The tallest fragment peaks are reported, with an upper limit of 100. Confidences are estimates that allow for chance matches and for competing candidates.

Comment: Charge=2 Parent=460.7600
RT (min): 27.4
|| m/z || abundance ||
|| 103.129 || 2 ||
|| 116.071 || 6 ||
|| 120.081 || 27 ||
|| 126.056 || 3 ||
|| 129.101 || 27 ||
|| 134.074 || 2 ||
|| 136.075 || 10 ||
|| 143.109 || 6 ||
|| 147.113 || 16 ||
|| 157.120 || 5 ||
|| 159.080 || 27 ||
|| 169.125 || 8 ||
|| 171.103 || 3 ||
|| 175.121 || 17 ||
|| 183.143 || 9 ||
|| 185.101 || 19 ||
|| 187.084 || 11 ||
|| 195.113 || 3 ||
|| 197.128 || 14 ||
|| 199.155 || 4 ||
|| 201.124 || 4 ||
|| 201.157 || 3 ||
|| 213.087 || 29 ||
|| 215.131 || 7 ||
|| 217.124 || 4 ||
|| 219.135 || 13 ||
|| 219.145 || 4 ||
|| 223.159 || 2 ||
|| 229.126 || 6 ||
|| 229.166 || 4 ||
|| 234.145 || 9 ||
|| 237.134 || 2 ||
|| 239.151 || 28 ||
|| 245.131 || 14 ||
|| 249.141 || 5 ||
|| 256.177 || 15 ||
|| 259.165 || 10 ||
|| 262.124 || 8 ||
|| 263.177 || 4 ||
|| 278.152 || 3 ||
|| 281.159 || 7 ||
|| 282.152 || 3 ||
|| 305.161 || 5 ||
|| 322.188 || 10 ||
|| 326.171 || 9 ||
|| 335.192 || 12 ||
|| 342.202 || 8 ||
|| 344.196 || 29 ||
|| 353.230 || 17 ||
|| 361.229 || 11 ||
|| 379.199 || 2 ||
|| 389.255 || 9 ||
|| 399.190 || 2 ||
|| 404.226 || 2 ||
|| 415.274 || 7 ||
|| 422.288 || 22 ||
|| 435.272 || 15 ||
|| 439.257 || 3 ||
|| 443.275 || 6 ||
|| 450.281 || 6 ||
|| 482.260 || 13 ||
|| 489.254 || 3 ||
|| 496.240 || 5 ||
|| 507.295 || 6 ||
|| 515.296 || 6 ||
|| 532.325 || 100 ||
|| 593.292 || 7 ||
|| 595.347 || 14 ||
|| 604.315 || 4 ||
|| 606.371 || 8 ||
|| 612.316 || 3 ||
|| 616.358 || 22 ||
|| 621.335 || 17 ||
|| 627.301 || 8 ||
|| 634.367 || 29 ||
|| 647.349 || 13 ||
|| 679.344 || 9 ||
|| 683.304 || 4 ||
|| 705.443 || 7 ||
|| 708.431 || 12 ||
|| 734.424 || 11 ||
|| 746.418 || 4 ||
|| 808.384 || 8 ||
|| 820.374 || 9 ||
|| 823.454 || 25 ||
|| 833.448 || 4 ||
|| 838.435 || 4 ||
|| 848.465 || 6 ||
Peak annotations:
- y1+ +K, 147.113
- y2+ +S, 234.145
- y3+ +T, 335.192
- y4+ +F, 482.260
- y5+ +L, 595.347
- y6+ +I, 708.431
- y7+ +D, 823.454
- b2+ +PD, 213.087
- b3+ +I, 326.171
- b4+ +L, 439.257
- y1-H2O+, 129.101
- imm F, 120.081
Proposed peptides:
1. PDILFTSK	near certain, 99%
Calculated mass: 919.5015 Da; Matched intensity: 21%; Precursor neutral mass: 919.505 Da

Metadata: Proteins were digested with trypsin.